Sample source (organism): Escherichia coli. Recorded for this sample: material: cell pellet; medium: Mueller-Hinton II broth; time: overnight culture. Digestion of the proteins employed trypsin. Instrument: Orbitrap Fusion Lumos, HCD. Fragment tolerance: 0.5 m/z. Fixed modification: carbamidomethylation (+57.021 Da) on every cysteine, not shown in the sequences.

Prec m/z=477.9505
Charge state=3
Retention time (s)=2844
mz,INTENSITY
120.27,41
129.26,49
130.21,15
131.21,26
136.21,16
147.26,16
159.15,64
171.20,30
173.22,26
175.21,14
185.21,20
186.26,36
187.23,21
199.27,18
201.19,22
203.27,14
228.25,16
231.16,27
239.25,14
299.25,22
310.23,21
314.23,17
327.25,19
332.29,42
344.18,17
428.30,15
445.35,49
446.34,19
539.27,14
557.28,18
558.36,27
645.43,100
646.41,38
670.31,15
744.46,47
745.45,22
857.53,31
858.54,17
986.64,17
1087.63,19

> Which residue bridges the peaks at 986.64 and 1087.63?
The observed gap, 100.99, agrees with the residue mass of threonine (T), 101.05.

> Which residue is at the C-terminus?
K (lysine).

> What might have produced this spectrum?
TGSVTELVSILGKK, 0.99

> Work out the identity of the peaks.
645.43 (y6); 159.15 (b2); 445.35 (y4); 744.46 (y7); 332.29 (y3); 646.41 (y6 M+1); 857.53 (y8); 558.36 (y5); 173.22 (b4++); 745.45 (y7 M+1); 446.34 (y4 M+1); 327.25 (b4-H2O); 1087.63 (y10); 557.28 (b6-H2O); 986.64 (y9); 858.54 (y8 M+1); 314.23 (y3-H2O); 147.26 (y1); 428.30 (y4-NH3 or b5-H2O); 670.31 (b7-H2O)

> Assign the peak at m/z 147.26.
At m/z 147.26 the ion is y1, which denotes the last residue (K), charge 1+.

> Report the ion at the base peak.
The peak at m/z 645.43 comes from y6, that is, the last 6 residues (SILGKK), charge 1+.